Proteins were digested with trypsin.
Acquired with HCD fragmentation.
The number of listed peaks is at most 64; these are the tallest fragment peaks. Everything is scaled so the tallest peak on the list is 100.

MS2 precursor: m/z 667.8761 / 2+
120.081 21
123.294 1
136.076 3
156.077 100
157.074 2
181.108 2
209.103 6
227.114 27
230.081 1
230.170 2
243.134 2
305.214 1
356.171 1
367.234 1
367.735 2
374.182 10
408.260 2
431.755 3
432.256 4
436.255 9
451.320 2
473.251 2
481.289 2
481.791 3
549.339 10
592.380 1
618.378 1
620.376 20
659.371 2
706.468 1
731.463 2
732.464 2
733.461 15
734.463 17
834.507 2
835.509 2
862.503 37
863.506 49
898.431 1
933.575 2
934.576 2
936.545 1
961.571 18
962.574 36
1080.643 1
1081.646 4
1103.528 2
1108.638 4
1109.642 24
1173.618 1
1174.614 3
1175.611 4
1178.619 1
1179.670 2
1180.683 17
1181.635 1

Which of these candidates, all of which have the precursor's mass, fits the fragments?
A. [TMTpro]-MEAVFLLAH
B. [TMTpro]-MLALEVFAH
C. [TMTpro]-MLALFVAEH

B, namely [TMTpro]-MLALEVFAH. Looking at matched b and y ions, we get 5 for A, 12 for B and 6 for C.

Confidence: 0.99
Marked peaks: 156.077 (y1) | 227.114 (y2) | 374.182 (y3) | 473.251 (y4) | 436.255 (b1) | 549.339 (b2) | 620.376 (b3) | 733.461 (b4) | 862.503 (b5) | 961.571 (b6) | 1108.638 (b7) | 1179.670 (b8) | 209.103 (y2-18) | 356.171 (y3-18) | 408.260 (a1) | 592.380 (a3) | 834.507 (a5) | 933.575 (a6) | 1080.643 (a7) | 243.134 (LE internal) | 120.081 (F immonium) | 305.214 (tag ion)